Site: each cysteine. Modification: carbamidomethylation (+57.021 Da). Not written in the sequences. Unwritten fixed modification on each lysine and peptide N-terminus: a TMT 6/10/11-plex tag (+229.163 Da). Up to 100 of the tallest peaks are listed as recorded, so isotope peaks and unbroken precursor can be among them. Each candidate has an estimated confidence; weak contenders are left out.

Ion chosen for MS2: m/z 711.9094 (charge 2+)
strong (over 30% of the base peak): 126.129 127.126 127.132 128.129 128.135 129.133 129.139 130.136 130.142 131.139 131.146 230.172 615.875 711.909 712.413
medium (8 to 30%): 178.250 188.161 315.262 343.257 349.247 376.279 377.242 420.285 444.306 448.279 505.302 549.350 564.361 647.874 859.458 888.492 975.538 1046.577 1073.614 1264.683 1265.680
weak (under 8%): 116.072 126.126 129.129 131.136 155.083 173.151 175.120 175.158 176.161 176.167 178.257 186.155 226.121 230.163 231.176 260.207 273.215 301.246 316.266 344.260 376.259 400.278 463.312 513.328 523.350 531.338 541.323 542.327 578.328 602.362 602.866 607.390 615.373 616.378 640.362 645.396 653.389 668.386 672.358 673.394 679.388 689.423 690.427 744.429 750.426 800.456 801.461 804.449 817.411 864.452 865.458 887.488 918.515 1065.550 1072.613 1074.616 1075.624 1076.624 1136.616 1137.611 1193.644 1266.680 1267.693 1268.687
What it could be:
  FAGPAADTSK	confident, 99%
Modifications: only the fixed ones
Chemical formula: C58[13C]8H105N13[15N]2O19
Calculated monoisotopic mass: 1421.7920 Da
Precursor error: +8.6 ppm
Species: Desulfitobacterium hafniense
Neutral mass: 1421.804 Da
Residues whose order the peaks leave open: P4-A5
Ion assignments:
| m/z | ion |
|---|---|
| 230.172 | tag ion |
| 127.132 | reporter ion |
| 129.139 | reporter ion |
| 127.126 | reporter ion |
| 128.129 | reporter ion |
| 130.136 | reporter ion |
| 128.135 | reporter ion |
| 129.133 | reporter ion |
| 130.142 | reporter ion |
| 131.139 | reporter ion |
| 131.146 | reporter ion |
| 126.129 | reporter ion |
| 711.909 | precursor++ |
| 377.242 | b1 |
| 564.361 | y3 |
| 859.458 | b7 |
| 376.279 | y1 |
| 448.279 | b2 |
| 349.247 | a1 |
| 1046.577 | y9 |
| 975.538 | y8 |
| 505.302 | b3 |
| 420.285 | a2 |
| 679.388 | y4 |
| 750.426 | y5 |
| 645.396 | a5 |
| 918.515 | y7 |
| 463.312 | y2 |
| 673.394 | b5 |
| 231.176 | tag ion isotope |
| 744.429 | b6 |
| 131.136 | reporter ion |
| 129.129 | reporter ion |
| 126.126 | reporter ion |
| 226.121 | int(AGP) |

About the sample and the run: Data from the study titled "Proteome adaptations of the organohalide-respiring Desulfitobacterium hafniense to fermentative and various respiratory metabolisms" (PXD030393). The sample under study is from Desulfitobacterium hafniense DCB-2. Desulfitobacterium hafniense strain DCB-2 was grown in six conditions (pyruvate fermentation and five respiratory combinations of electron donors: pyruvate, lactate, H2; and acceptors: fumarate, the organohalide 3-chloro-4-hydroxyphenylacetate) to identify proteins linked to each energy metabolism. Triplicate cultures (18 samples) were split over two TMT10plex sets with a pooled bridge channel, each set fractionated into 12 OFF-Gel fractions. Sample conditions: strain: DCB-2; material: cells; extract: OFF-Gel peptide fraction; fraction: 06. The protein sample was treated with trypsin for digestion. MS instrument: Orbitrap Fusion Lumos | fragmentation: HCD.